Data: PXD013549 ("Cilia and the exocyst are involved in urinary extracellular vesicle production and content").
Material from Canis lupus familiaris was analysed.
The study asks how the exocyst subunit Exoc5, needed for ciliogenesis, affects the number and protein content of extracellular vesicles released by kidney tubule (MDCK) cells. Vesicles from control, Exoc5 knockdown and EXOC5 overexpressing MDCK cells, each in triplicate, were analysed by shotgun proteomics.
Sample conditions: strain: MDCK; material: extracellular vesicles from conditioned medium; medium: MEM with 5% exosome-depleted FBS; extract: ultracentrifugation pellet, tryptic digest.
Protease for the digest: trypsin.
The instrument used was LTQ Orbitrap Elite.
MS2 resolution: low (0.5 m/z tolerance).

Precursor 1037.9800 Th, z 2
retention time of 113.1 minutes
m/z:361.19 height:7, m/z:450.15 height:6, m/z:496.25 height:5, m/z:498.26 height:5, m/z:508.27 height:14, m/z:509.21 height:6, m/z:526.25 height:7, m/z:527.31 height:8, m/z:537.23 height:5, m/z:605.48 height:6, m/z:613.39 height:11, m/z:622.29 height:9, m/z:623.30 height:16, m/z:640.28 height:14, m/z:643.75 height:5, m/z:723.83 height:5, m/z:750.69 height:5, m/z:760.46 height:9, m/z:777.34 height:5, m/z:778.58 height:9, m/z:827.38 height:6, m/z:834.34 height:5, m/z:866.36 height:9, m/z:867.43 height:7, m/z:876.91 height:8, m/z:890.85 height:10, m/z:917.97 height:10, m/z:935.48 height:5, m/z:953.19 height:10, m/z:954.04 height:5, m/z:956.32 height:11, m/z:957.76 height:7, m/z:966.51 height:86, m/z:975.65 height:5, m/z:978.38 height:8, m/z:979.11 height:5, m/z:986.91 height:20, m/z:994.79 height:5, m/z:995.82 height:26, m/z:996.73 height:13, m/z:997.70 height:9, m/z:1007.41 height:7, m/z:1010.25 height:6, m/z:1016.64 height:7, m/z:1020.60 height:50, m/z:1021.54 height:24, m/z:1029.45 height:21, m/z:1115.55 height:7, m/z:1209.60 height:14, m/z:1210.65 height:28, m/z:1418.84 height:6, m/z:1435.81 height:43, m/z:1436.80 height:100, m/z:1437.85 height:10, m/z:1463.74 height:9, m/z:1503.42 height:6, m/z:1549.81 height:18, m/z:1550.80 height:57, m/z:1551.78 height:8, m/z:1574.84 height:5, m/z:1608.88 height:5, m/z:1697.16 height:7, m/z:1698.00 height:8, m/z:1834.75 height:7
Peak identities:
y4: 450.15
y5 +Y: 613.39
y11: 1209.60
y11++: 605.48
y13 +PE: 1435.81
y14 +N: 1549.81
b5: 526.25
b6 +N: 640.28
b8 +PE: 866.36
y13-NH3: 1418.84
b4-H2O: 361.19
b5-H2O: 508.27
b6-H2O: 622.29
b6-NH3: 623.30
b15-NH3: 1608.88
a5: 498.26
a9: 935.48
b5-H2O isotope: 509.21
Possible identities:
1. GSPHFNPEPDAEALYTAMK	0.90
Calculated monoisotopic mass: 2073.9466 Da
Matched intensity: 23%
Cleavages seen: 5 of 18
Neutral mass: 2073.945 Da